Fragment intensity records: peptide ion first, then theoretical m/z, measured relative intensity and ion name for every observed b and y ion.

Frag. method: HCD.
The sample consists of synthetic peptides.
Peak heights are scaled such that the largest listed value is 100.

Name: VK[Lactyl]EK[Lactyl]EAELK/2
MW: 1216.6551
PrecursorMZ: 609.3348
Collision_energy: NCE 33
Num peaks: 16
147.113 22 y1+
260.197 23 y2+
300.192 34 b2+
389.239 6 y3+
415.219 1 b6++
429.234 11 b3+
460.277 19 y4+
559.801 35 y8++
589.319 17 y5+
629.350 4 b4+
758.393 3 b5+
789.435 39 y6+
829.430 5 b6+
918.478 100 y7+
958.473 2 b7+
1118.594 27 y8+

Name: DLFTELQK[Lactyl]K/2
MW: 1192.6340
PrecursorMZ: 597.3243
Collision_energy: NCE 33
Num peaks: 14
147.113 27 y1+
229.118 65 b2+
347.229 53 y2+
376.187 7 b3+
409.735 1 y6++
475.287 19 y3+
477.234 4 b4+
483.269 4 y7++
588.372 46 y4+
606.277 2 b5+
717.414 49 y5+
719.361 1 b6+
818.462 100 y6+
965.530 62 y7+

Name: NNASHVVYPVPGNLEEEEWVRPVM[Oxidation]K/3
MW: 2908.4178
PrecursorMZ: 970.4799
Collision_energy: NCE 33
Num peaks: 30
147.113 32 y1+
229.093 14 b2+
294.148 12 y2+
300.130 7 b3+
387.162 8 b4+
443.214 10 b8++
490.269 12 y4+
491.741 13 b9++
524.221 39 b5+
595.305 29 y9++
623.290 63 b6+
646.370 28 y5+
722.358 74 b7+
724.348 6 y11++
731.875 6 b14++
745.439 13 y6+
885.421 100 b8+
914.949 65 y15++
931.518 24 y7+
982.474 8 b9+
1013.009 9 y17++
1060.561 24 y8+
1081.542 81 b10+
1189.603 20 y9+
1318.646 17 y10+
1349.660 10 b13+
1447.689 20 y11+
1560.773 10 y12+
1731.837 8 y14+
1828.890 19 y15+

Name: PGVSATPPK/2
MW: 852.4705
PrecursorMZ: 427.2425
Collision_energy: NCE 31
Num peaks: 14
147.113 22 y1+
155.081 64 b2+
244.166 27 y2+
254.150 24 b3+
257.155 1 y5++
341.182 5 b4+
341.218 100 y3+
412.219 5 b5+
442.266 9 y4+
513.267 27 b6+
600.335 47 y6+
610.320 7 b7+
699.404 22 y7+
756.425 59 y8+

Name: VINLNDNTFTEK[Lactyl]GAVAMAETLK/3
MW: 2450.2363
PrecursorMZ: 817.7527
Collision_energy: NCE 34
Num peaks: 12
147.113 100 y1+
213.160 35 b2+
260.197 22 y2+
327.203 32 b3+
561.324 25 y5+
692.365 33 y6+
763.402 49 y7+
862.470 35 y8+
990.529 82 y10+
1006.486 70 y18++
1176.591 32 y21++
1190.645 26 y11+

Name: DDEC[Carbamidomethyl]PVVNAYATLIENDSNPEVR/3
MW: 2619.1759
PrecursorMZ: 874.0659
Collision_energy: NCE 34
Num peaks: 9
175.119 100 y1+
274.187 21 y2+
360.104 23 b3+
500.283 37 y4+
614.326 19 y5+
929.367 21 b8+
930.428 56 y8+
1059.470 44 y9+
1172.554 41 y10+

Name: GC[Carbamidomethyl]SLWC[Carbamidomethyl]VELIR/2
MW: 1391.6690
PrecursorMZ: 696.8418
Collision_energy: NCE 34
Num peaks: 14
175.119 75 y1+
218.059 14 b2+
288.203 10 y2+
305.091 17 b3+
401.287 13 y3+
418.175 3 b4+
488.258 5 y7++
530.330 15 y4+
604.255 3 b5+
629.398 21 y5+
789.429 79 y6+
975.508 100 y7+
1088.592 20 y8+
1175.624 42 y9+

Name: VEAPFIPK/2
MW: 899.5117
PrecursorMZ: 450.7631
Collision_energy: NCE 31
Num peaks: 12
147.113 11 y1+
229.118 100 b2+
244.166 95 y2+
301.189 17 y5++
336.708 2 y6++
357.250 8 y3+
504.318 4 y4+
544.277 1 b5+
601.371 28 y5+
657.361 1 b6+
672.408 67 y6+
801.451 29 y7+

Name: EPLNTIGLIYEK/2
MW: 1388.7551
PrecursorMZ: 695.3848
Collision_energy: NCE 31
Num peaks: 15
147.113 68 y1+
227.103 5 b2+
276.155 20 y2+
340.187 5 b3+
439.219 47 y3+
552.303 23 y4+
555.277 7 b5+
630.864 2 y11++
665.387 11 y5+
668.361 1 b6+
722.408 100 y6+
835.492 20 y7+
936.540 16 y8+
1050.583 10 y9+
1163.667 5 y10+

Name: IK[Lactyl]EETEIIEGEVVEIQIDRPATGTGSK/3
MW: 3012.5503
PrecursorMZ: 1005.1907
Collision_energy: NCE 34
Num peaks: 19
147.113 44 y1+
291.166 18 y3+
314.207 100 b2+
443.250 36 b3+
835.957 20 y16++
874.474 23 y9+
915.467 17 b7+
928.989 26 y18++
956.494 24 b16++
989.501 27 y10+
993.511 19 y19++
1050.053 57 y20++
1102.585 40 y11+
1106.595 24 y21++
1230.644 57 y12+
1343.728 39 y13+
1450.740 21 y26++
1472.770 42 y14+
1571.839 44 y15+

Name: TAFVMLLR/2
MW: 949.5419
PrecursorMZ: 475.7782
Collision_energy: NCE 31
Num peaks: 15
173.092 64 b2+
175.119 35 y1+
288.203 5 y2+
320.160 18 b3+
389.736 1 y6++
401.287 17 y3+
419.229 2 b4+
425.254 1 y7++
532.328 77 y4+
550.269 1 b5+
631.396 65 y5+
663.353 1 b6+
776.438 1 b7+
778.464 100 y6+
849.502 9 y7+

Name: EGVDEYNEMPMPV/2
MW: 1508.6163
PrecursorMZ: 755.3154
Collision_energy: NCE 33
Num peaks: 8
187.071 1 b2+
215.139 100 y2+
286.140 8 b3+
346.180 3 y3+
401.167 2 b4+
693.273 1 b6+
936.358 4 b8+
1067.399 2 b9+

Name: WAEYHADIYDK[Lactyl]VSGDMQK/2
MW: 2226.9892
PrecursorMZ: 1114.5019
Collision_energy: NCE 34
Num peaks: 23
147.113 31 y1+
258.124 32 b2+
275.171 22 y2+
387.166 44 b3+
406.212 35 y3+
521.239 18 y4+
578.260 34 y5+
665.292 100 y6+
687.289 59 b5+
758.326 17 b6+
764.361 26 y7+
873.353 48 b7+
964.477 36 y8+
986.437 34 b8+
1079.504 18 y9+
1242.567 34 y10+
1264.527 38 b10+
1355.651 19 y11+
1464.643 31 b11+
1470.678 40 y12+
1541.715 38 y13+
1563.711 27 b12+
1678.774 11 y14+

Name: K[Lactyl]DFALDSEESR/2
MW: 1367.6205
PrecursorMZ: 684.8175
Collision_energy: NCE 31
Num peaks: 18
175.119 60 y1+
262.151 69 y2+
304.138 3 y5++
316.150 100 b2+
425.203 11 b7++
463.219 79 b3+
520.236 20 y4+
534.256 25 b4+
554.246 1 b9++
607.268 56 y5+
647.340 8 b5+
722.295 83 y6+
762.367 3 b6+
835.379 58 y7+
906.416 65 y8+
978.441 2 b8+
1053.485 87 y9+
1168.512 56 y10+